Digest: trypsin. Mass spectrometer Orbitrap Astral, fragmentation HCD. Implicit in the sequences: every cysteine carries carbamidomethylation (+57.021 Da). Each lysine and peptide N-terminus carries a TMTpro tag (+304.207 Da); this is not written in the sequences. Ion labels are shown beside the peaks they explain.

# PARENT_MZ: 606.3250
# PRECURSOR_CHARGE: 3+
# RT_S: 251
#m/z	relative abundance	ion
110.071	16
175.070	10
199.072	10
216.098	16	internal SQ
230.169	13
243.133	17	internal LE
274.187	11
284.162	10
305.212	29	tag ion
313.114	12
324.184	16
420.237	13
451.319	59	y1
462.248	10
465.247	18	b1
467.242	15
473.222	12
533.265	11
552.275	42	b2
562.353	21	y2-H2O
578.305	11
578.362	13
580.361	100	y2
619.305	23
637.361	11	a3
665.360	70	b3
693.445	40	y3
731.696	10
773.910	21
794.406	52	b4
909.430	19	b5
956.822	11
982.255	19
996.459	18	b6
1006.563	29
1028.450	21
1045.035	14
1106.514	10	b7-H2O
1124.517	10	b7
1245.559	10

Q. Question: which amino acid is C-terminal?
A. Lysine, symbol K.

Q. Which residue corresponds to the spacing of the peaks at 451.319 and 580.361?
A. Measured gap 129.042 versus residue mass 129.043: a match to glutamate (E).

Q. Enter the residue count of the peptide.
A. Number of residues: 10.

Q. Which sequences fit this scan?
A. CSLEDSQIEK
Reliability: 0.99
Competing matches: none found

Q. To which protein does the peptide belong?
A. Cytochrome b-c1 complex subunit 1, mitochondrial (UQCRC1, P31930), residues 154 to 163.

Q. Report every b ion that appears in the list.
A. b1, b2, b3, b4, b5, b6 and b7.